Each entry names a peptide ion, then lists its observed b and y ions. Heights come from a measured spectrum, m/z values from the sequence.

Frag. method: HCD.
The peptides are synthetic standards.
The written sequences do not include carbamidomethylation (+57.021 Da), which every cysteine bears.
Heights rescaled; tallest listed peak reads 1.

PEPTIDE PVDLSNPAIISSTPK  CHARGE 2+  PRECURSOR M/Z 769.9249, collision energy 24
913.535  1.00 "y9"
312.155  0.59 "b3"
1114.610  0.44 "y11"
425.239  0.39 "b4"
1342.721  0.39 "y13"
197.128  0.36 "b2"
626.314  0.31 "b6"
1027.578  0.31 "y10"
512.271  0.25 "b5"
244.166  0.24 "y2"
519.277  0.22 "y5"
632.361  0.19 "y6"
1227.694  0.11 "y12"
816.483  0.08 "y8"
907.488  0.08 "b9"
1020.572  0.07 "b10"
345.213  0.06 "y3"
745.445  0.05 "y7"
432.245  0.05 "y4"
794.404  0.04 "b8"
1441.790  0.04 "y14"
147.113  0.03 "y1"
723.367  0.03 "b7"
1295.684  0.02 "b13"
614.351  0.02 "y12++"
721.398  0.02 "y14++"
457.271  0.02 "y9++"
408.745  0.01 "y8++"
514.293  0.01 "y10++"
671.864  0.01 "y13++"

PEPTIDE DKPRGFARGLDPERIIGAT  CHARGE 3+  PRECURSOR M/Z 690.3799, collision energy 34
607.325  1.00 "b11++"
549.812  0.50 "b10++"
856.489  0.47 "y8"
120.066  0.06 "y1"
464.759  0.05 "b8++"
486.261  0.04 "y9++"
630.393  0.03 "y6"
720.373  0.02 "b13++"
786.928  0.02 "y15++"
244.129  0.02 "b2"
191.103  0.02 "y2"
497.283  0.01 "b4"
493.270  0.01 "b9++"
649.365  0.01 "y12++"
1141.621  0.01 "y11"
772.410  0.01 "b7"
971.516  0.01 "y9"
428.748  0.01 "y8++"
655.852  0.01 "b12++"
854.966  0.01 "b15++"
759.436  0.01 "y7"
554.305  0.01 "b5"
341.182  0.01 "b3"
928.511  0.01 "b8"
913.505  0.01 "y17++"
361.208  0.01 "y4"
248.124  0.01 "y3"

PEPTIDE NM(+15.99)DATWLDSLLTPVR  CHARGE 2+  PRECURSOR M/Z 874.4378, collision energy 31
1199.678  1.00 "y10"
1013.599  0.97 "y9"
1300.726  0.87 "y11"
900.515  0.86 "y8"
371.240  0.57 "y3"
785.488  0.56 "y7"
377.113  0.45 "b3"
262.086  0.45 "b2"
1486.790  0.45 "y13"
472.288  0.41 "y4"
1371.763  0.29 "y12"
585.372  0.25 "y5"
448.150  0.19 "b4"
175.119  0.16 "y1"
698.456  0.11 "y6"
549.197  0.09 "b5"

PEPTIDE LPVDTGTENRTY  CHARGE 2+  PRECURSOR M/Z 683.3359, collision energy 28
626.794  1.00 "y11++"
1056.459  0.64 "y9"
1155.528  0.37 "y10"
941.432  0.33 "y8"
840.385  0.30 "y7"
211.144  0.20 "b2"
425.239  0.11 "b4"
1252.580  0.11 "y11"
553.273  0.09 "y4"
783.363  0.07 "y6"
310.213  0.07 "b3"
682.315  0.07 "y5"
526.287  0.04 "b5"
592.799  0.04 "b11++"
439.230  0.02 "y3"
542.275  0.02 "b10++"
813.399  0.01 "b8"
283.129  0.01 "y2"
471.220  0.01 "y8++"
578.267  0.01 "y10++"
583.309  0.01 "b6"
1083.543  0.01 "b10"
182.081  0.01 "y1"
528.733  0.01 "y9++"

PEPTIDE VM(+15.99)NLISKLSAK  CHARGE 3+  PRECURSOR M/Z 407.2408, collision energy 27
560.823  1.00 "y10++"
633.393  0.62 "y6"
746.477  0.41 "y7"
487.306  0.39 "y9++"
474.238  0.31 "b4"
418.266  0.23 "y4"
305.182  0.17 "y3"
361.154  0.17 "b3"
147.113  0.14 "y1"
247.111  0.13 "b2"
317.200  0.13 "y6++"
546.361  0.11 "y5"
859.561  0.09 "y8"
373.742  0.08 "y7++"
430.284  0.06 "y8++"
218.150  0.05 "y2"
273.684  0.03 "y5++"
587.322  0.02 "b5"
209.637  0.02 "y4++"
674.354  0.02 "b6"

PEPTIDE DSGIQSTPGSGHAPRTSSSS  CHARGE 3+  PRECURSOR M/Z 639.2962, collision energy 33
614.289  1.00 "y13++"
721.348  0.23 "y7"
708.329  0.23 "y15++"
664.813  0.18 "y14++"
260.088  0.17 "b3"
772.358  0.16 "y16++"
792.385  0.12 "y8"
1227.571  0.10 "y13"
373.172  0.10 "b4"
203.066  0.06 "b2"
565.763  0.05 "y12++"
986.465  0.04 "y10"
537.252  0.04 "y11++"
929.444  0.03 "y9"
1130.518  0.03 "y12"
465.225  0.03 "y9++"
624.295  0.03 "y6"
857.411  0.03 "y18++"
106.050  0.02 "y1"
1073.497  0.02 "y11"
493.736  0.02 "y10++"
501.230  0.02 "b5"
646.797  0.02 "b14++"
193.082  0.01 "y2"
588.262  0.01 "b6"
828.900  0.01 "y17++"
1328.619  0.01 "y14"
775.371  0.01 "b16++"
468.194  0.01 "y5"

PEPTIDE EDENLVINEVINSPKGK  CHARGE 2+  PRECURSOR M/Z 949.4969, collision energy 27
1198.679  1.00 "y11"
1085.595  0.62 "y10"
1297.747  0.57 "y12"
601.246  0.42 "b5"
700.315  0.29 "b6"
630.357  0.24 "y6"
743.441  0.22 "y7"
429.282  0.21 "y4"
842.509  0.17 "y8"
488.162  0.17 "b4"
516.314  0.16 "y5"
971.552  0.14 "y9"
827.462  0.13 "y15++"
762.941  0.10 "y14++"
1410.832  0.08 "y13"
813.399  0.08 "b7"
204.134  0.06 "y2"
1056.484  0.06 "b9"
374.119  0.05 "b3"
245.077  0.05 "b2"
1155.553  0.04 "b10"
1524.874  0.04 "y14"
705.919  0.03 "y13++"
884.976  0.03 "y16++"
649.377  0.03 "y12++"
1268.637  0.02 "b11"
1469.712  0.02 "b13"
332.229  0.02 "y3"
147.113  0.02 "y1"
876.444  0.01 "b16++"
1382.680  0.01 "b12"

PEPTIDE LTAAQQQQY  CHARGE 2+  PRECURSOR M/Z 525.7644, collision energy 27
182.081  1.00 "y1"
215.139  0.46 "b2"
485.272  0.44 "b5"
741.389  0.40 "b7"
613.330  0.39 "b6"
310.140  0.39 "y2"
357.213  0.37 "b4"
869.448  0.28 "b8"
286.176  0.15 "b3"
438.198  0.12 "y3"
566.257  0.11 "y4"
836.390  0.06 "y7"
694.315  0.06 "y5"
937.437  0.05 "y8"
765.353  0.03 "y6"

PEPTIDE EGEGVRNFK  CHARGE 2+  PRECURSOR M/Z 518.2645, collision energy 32
147.113  1.00 "y1"
889.416  0.46 "b8"
628.305  0.43 "b6"
720.415  0.25 "y6"
564.325  0.12 "y4"
187.071  0.12 "b2"
360.711  0.11 "y6++"
425.233  0.08 "y7++"
742.348  0.07 "b7"
294.181  0.05 "y2"
332.200  0.03 "y5++"

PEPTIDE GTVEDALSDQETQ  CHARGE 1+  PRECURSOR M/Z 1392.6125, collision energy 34
573.251  1.00 "b6"
248.124  0.96 "y2"
147.076  0.59 "y1"
387.187  0.58 "b4"
502.214  0.47 "b5"
686.336  0.35 "b7"
159.076  0.16 "b2"
773.368  0.15 "b8"
258.145  0.12 "b3"
505.225  0.09 "y4"

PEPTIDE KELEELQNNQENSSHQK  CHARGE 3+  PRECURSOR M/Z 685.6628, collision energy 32
700.337  1.00 "y6"
829.380  0.95 "y7"
629.314  0.84 "b5"
742.398  0.83 "b6"
870.457  0.57 "b7"
586.294  0.49 "y5"
258.145  0.46 "b2"
500.271  0.33 "b4"
957.438  0.31 "y8"
984.500  0.30 "b8"
412.230  0.28 "y3"
1185.524  0.28 "y10"
499.262  0.28 "y4"
275.171  0.26 "y2"
1071.481  0.26 "y9"
371.229  0.24 "b3"
899.422  0.21 "y15++"
147.113  0.20 "y1"
549.775  0.19 "b9++"
593.266  0.17 "y10++"
890.908  0.17 "b15++"
613.804  0.15 "b10++"
1098.543  0.14 "b9"
963.943  0.13 "y16++"
657.295  0.10 "y11++"
536.244  0.10 "y9++"
954.938  0.10 "b16++"
713.837  0.09 "y12++"
842.880  0.08 "y14++"
778.358  0.08 "y13++"
492.753  0.07 "b8++"
1313.583  0.07 "y11"
778.863  0.07 "b13++"
479.223  0.07 "y8++"
350.672  0.06 "y6++"
435.732  0.06 "b7++"
678.326  0.05 "b11++"
293.651  0.05 "y5++"
1226.601  0.04 "b10"
371.703  0.04 "b6++"
415.194  0.03 "y7++"
250.135  0.02 "y4++"
1355.644  0.02 "b11"
315.161  0.02 "b5++"

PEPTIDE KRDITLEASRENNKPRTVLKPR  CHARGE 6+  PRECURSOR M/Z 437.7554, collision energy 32
272.172  1.00 "y2"
632.357  0.87 "y16+++"
589.343  0.61 "y15+++"
483.814  0.58 "y8++"
175.119  0.34 "y1"
703.722  0.19 "b18+++"
703.734  0.19 "y18+++"
670.052  0.15 "y17+++"
565.664  0.12 "y14+++"
400.230  0.12 "b3"
200.619  0.10 "b3++"
400.267  0.10 "y3"
136.589  0.09 "y2++"
513.351  0.05 "y4"
614.362  0.05 "b5"
547.861  0.04 "y9++"
707.376  0.04 "b12++"
726.426  0.04 "y12++"
650.354  0.03 "b11++"
307.685  0.03 "b5++"
364.227  0.03 "b6++"
257.161  0.03 "b4++"
713.467  0.02 "y6"
428.748  0.02 "b7++"
604.883  0.02 "y10++"
661.904  0.02 "y11++"
764.397  0.02 "b13++"
322.878  0.01 "y8+++"
403.591  0.01 "y10+++"
856.489  0.01 "b7"
365.577  0.01 "y9+++"
441.605  0.01 "y11+++"
471.920  0.01 "b12+++"
285.203  0.01 "b2"
200.637  0.01 "y3++"